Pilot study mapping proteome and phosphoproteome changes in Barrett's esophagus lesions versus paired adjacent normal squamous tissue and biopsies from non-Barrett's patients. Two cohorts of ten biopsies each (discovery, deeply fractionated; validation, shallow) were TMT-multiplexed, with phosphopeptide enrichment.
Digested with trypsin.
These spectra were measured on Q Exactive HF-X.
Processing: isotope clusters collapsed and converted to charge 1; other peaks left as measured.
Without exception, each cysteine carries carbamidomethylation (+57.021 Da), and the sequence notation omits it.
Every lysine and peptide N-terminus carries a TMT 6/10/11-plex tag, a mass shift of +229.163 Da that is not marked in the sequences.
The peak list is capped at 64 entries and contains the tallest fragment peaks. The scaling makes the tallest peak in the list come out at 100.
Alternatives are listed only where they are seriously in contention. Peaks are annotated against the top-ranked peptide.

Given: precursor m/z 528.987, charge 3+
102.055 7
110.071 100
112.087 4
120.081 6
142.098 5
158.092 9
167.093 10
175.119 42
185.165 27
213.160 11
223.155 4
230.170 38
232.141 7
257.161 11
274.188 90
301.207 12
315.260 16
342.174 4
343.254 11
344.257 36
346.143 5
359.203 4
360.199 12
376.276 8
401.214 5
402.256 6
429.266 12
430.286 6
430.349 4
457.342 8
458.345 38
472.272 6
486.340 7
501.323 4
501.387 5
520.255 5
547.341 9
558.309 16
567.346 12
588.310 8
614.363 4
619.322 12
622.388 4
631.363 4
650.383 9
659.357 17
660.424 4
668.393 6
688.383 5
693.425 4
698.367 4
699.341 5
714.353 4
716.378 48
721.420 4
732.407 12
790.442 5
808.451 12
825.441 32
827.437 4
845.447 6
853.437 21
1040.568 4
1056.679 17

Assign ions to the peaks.
376.276 [y1 +K]; 547.341 [y3 +GN]; 660.424 [y4 +I]; 430.286 [b2 +SL]; 567.346 [b3 +H]; 668.393 [b4 +T]; 650.383 [b4-H2O]; 721.420 [b5-H2O]; 808.451 [b6-H2O]; 110.071 [imm. H]; 230.170 [cleaved tag]

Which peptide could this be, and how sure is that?
SLHTASVIGNK, secure, 98%